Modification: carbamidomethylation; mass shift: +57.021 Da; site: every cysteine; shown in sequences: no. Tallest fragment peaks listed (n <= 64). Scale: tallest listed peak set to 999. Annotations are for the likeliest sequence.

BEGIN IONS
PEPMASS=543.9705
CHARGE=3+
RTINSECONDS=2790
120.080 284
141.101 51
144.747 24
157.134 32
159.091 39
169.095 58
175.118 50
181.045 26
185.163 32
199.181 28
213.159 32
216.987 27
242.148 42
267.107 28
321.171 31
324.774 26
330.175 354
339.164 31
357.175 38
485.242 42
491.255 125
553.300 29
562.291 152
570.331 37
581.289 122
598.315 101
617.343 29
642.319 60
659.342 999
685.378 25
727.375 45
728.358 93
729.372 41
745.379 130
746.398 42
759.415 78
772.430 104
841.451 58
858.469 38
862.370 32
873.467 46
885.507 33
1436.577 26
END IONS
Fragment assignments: 175.12 y1 | 491.26 y4 | 562.29 y5 | 659.34 y6 | 330.18 y6^2+ | 772.43 y7 | 885.51 y8 | 242.15 b2 | 598.32 b5 | 745.38 b6 | 858.47 b7 | 642.32 y6-17 | 321.17 y6-18^2+ | 581.29 b5-17 | 727.38 b6-18 | 728.36 b6-17 | 841.45 b7-17 | 141.10 int(PA-28) | 169.10 int(PA) | 339.16 int(LEN-18) | 357.18 int(LEN) | 120.08 imm. F
Candidate: QLENLFILPASQTR
Assignment confidence: confident
Mods: none
Formula: C73H120N20O22
Calculated mass: 1628.8886 Da
Error: +0.7 ppm
Intensity explained: 81%
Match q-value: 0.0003
Precursor neutral mass: 1628.890 Da
Order taken from the database: Q1-L2, E3-L5, S11-T13

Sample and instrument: Proteins were subjected to digestion with trypsin. Data were collected with HCD fragmentation on Orbitrap Exploris 480.